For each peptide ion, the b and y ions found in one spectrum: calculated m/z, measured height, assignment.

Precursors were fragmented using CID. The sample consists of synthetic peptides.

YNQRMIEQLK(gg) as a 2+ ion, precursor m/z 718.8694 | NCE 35
261.156 50 y1
278.114 1 b2
374.240 40 y2
468.224 1 b7++
502.298 9 y3
532.253 6 b8++
562.273 10 b4
580.316 8 y8++
588.795 6 b9++
631.341 21 y4
637.338 4 y9++
693.314 13 b5
744.425 5 y5
806.398 71 b6
875.466 6 y6
935.440 57 b7
1031.567 4 y7
1063.499 52 b8
1159.625 7 y8
1176.583 100 b9

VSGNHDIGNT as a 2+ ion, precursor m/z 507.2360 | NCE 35
187.108 10 b2
234.108 8 y2
291.130 8 y3
305.633 2 b6++
328.654 2 y6++
358.172 3 b4
362.175 3 b7++
385.675 13 y7++
390.685 6 b8++
404.214 15 y4
414.186 23 y8++
447.707 87 b9++
457.702 48 y9++
495.231 48 b5
519.241 6 y5
610.258 37 b6
656.300 13 y6
723.342 100 b7
770.343 5 y7
780.363 37 b8
827.364 26 y8
894.406 47 b9
914.396 11 y9

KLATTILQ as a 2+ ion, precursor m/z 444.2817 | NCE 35
147.076 33 y1
242.186 4 b2
260.160 34 y2
313.223 18 b3
314.705 5 b6++
371.247 7 b7++
373.245 8 y3
414.271 13 b4
474.292 12 y4
515.319 8 b5
575.340 10 y5
628.403 48 b6
646.377 5 y6
741.487 100 b7
759.461 1 y7

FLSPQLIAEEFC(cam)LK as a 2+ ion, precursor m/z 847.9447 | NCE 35
261.160 4 b2
348.192 4 b3
420.228 5 y3
567.296 9 y4
573.303 2 b5
625.826 1 y10++
674.352 100 y11++
686.387 10 b6
696.339 10 y5
717.869 48 y12++
774.411 3 y13++
799.471 18 b7
825.381 18 y6
870.508 3 b8
896.418 55 y7
999.551 4 b9
1009.502 31 y8
1122.586 18 y9
1128.594 4 b10
1250.645 3 y10
1275.662 3 b11
1347.698 22 y11
1434.730 17 y12
1435.693 7 b12
1548.777 3 b13

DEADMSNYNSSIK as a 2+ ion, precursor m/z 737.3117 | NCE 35
245.077 16 b2
260.197 2 y2
316.114 11 b3
347.229 7 y3
413.209 4 y7++
431.141 22 b4
434.261 15 y4
522.245 4 y9++
548.304 24 y5
562.181 30 b5
579.758 2 y10++
615.277 36 y11++
649.213 18 b6
679.798 1 y12++
711.367 31 y6
763.256 6 b7
825.410 39 y7
912.442 100 y8
926.320 14 b8
1040.363 7 b9
1043.483 38 y9
1127.395 6 b10
1158.510 33 y10
1214.427 3 b11
1229.547 19 y11
1327.511 8 b12

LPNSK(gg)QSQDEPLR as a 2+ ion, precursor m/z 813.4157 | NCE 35
288.203 2 y2
325.187 2 b3
385.256 40 y3
412.219 2 b4
514.298 56 y4
607.810 4 y9++
629.325 15 y5
651.326 15 y10++
654.357 13 b5
708.347 25 y11++
726.360 1 b12++
757.384 100 y6
782.416 19 b6
844.416 40 y7
869.448 5 b7
972.474 33 y8
997.506 7 b8
1112.533 43 b9
1214.612 9 y9
1241.576 21 b10
1301.644 14 y10
1338.628 2 b11
1415.687 12 y11
1451.713 7 b12

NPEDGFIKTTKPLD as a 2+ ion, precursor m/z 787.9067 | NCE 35
247.129 2 y2
341.146 5 b3
344.182 55 y3
456.173 18 b4
458.279 2 y8++
472.277 13 y4
501.748 3 b9++
513.194 5 b5
531.813 2 y9++
560.324 16 y10++
573.324 12 y5
616.320 6 b11++
617.838 14 y11++
660.262 17 b6
664.846 16 b12++
674.372 33 y6
682.359 27 y12++
721.388 23 b13++
730.885 86 y13++
773.346 20 b7
802.467 23 y7
901.441 8 b8
915.551 25 y8
1002.489 11 b9
1062.619 9 y9
1103.537 20 b10
1119.641 40 y10
1231.632 100 b11
1234.668 22 y11
1363.710 4 y12

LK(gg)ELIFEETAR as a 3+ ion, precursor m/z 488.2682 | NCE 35
175.119 7 y1
243.140 2 b3++
246.156 8 y2
299.682 3 b4++
303.148 6 y5++
347.204 18 y3
356.229 20 b2
376.682 100 y6++
429.758 29 b6++
433.224 4 y7++
476.246 46 y4
494.279 3 b7++
554.288 4 y9++
558.800 18 b8++
598.356 12 b4
605.289 33 y5
609.324 14 b9++
644.843 2 b10++
675.357 4 y10++
711.440 59 b5
752.357 23 y6
858.508 11 b6
987.551 1 b7

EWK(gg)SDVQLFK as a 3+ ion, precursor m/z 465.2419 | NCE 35
147.113 10 y1
204.136 1 y3++
268.166 13 y4++
279.637 2 b3++
294.181 46 y2
316.129 2 b2
317.700 22 y5++
375.213 10 y6++
380.667 5 b5++
407.265 87 y3
418.729 12 y7++
430.201 6 b6++
494.230 1 b7++
535.324 100 y4
539.798 59 y8++
550.772 7 b8++
558.267 1 b3
624.306 3 b9++
632.838 2 y9++
634.392 36 y5
749.419 16 y6
760.326 2 b5
836.451 4 y7